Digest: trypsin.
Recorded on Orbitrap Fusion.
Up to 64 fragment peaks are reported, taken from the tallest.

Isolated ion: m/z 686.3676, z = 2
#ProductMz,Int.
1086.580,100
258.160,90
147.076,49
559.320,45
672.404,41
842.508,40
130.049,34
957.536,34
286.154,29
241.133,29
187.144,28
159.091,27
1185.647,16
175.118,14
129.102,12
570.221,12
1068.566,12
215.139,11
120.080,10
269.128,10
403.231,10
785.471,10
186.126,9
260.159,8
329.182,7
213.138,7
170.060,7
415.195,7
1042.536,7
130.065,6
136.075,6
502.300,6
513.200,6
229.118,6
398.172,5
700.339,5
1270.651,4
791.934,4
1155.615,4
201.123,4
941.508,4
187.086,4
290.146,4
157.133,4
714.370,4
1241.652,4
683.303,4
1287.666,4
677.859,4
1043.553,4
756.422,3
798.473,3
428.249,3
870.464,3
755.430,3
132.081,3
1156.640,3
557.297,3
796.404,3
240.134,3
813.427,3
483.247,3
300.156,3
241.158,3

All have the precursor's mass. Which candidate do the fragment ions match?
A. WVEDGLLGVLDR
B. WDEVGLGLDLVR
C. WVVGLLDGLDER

It is A, WVEDGLLGVLDR.

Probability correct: 99%
Marked peaks: 175.118 (y1), 290.146 (y2), 403.231 (y3), 502.300 (y4), 559.320 (y5), 672.404 (y6), 842.508 (y8), 957.536 (y9), 1086.580 (y10), 1185.647 (y11), 286.154 (b2), 415.195 (b3), 1068.566 (y10-H2O), 258.160 (a2), 677.859 (precursor-NH3++), 201.123 (int. VE-CO), 229.118 (int. VE), 159.091 (immonium W)
Further peaks fit a co-eluting peptide: TLNVEKLEDIDKVVEALQ [z=3] - 147.076 (y1), 215.139 (b2), 260.159 (y2), 329.182 (b3), 428.249 (b4), 557.297 (b5), 798.473 (b7), 1042.536 (b9), 1270.651 (b11)